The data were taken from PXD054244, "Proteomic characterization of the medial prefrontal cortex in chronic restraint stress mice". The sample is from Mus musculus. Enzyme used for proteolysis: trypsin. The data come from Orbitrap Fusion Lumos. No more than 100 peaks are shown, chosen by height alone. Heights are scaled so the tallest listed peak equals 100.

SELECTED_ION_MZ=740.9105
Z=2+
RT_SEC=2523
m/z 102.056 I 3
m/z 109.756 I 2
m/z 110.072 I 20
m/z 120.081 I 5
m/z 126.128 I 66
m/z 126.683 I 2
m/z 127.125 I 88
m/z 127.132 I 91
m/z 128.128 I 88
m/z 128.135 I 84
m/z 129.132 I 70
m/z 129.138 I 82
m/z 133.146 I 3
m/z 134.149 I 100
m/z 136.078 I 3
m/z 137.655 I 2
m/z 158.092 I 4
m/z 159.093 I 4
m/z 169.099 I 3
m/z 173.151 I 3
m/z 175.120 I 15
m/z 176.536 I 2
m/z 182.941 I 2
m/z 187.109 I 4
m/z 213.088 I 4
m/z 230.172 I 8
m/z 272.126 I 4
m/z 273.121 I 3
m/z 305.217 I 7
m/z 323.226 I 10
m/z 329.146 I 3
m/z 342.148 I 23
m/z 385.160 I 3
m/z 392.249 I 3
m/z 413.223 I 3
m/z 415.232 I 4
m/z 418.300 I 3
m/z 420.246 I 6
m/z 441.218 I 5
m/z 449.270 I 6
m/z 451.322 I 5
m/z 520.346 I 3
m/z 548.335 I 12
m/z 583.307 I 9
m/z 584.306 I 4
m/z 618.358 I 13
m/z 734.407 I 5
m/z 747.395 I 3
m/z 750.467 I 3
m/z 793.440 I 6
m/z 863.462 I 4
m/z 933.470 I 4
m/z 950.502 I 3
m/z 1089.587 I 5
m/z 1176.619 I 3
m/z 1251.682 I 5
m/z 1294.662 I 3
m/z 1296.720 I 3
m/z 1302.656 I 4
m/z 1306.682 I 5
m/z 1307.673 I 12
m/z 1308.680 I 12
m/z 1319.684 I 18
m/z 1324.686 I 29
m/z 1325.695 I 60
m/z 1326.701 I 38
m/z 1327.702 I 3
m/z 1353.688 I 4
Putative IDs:
  (tmtpro)-SGVWESVSGLR: very high, 99%
PTMs: a TMTpro tag on the N-terminus
Calculated monoisotopic mass: 1479.8006 Da
Error: +3.9 ppm
Matched intensity: 69%
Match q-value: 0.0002
From protein: Junctophilin-4 (Jph4, Q80WT0)
Protein positions: 95-105
Organism: Mus musculus
Interpreted peaks: [(102.06, "imm E"), (126.13, "reporter ion"), (127.13, "reporter ion"), (127.13, "reporter ion"), (128.13, "reporter ion"), (128.14, "reporter ion"), (129.13, "reporter ion"), (129.14, "reporter ion"), (133.15, "reporter ion"), (134.15, "reporter ion"), (158.09, "y1-17"), (159.09, "imm W"), (175.12, "y1"), (305.22, "tag ion"), (392.25, "b1"), (415.23, "y4-17"), (449.27, "b2"), (520.35, "a3"), (548.34, "b3"), (618.36, "y6"), (734.41, "b4"), (747.40, "y7"), (863.46, "b5"), (933.47, "y8"), (950.50, "b6"), (1089.59, "y10"), (1306.68, "b10")]